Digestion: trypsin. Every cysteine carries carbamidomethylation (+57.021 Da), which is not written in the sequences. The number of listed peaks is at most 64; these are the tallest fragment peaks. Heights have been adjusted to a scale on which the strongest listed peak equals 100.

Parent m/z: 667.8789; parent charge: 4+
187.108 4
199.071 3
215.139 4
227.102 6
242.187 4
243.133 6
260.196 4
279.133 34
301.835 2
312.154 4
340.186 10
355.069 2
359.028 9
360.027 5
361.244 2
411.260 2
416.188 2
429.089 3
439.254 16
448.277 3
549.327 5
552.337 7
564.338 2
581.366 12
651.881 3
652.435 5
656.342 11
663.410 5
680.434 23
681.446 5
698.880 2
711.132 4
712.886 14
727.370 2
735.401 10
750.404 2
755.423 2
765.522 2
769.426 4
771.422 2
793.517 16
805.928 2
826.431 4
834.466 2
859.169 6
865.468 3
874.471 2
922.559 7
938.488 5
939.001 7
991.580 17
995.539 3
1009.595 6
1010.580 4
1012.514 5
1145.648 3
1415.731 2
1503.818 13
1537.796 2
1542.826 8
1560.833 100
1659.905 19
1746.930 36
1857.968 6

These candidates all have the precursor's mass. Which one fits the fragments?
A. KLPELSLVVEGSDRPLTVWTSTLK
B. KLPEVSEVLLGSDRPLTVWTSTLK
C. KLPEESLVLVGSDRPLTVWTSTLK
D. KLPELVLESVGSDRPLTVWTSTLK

Choice D (KLPELVLESVGSDRPLTVWTSTLK).

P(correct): 0.99
Peak assignments:
- 187.11: int SV
- 215.14: int LT
- 227.10: int PE
- 242.19: b2
- 243.13: int EL
- 260.20: y2
- 340.19: int LPE
- 361.24: y3
- 411.26: int PLTV
- 416.19: int GSDR
- 439.25: int PELV
- 448.28: y4
- 549.33: y5
- 552.34: int PELVL
- 564.34: b5-NH3
- 581.37: b5
- 652.44: a6
- 663.41: b6-NH3
- 680.43: b6
- 735.40: y6
- 765.52: a7
- 793.52: b7
- 834.47: y7
- 865.47: y16-NH3²⁺
- 922.56: b8
- 938.49: y17²⁺
- 991.58: b9-H2O
- 1009.60: b9
- 1145.65: y10
- 1503.82: y13
- 1542.83: y14-H2O
- 1560.83: y14
- 1659.91: y15
- 1746.93: y16
- 1857.97: y17-H2O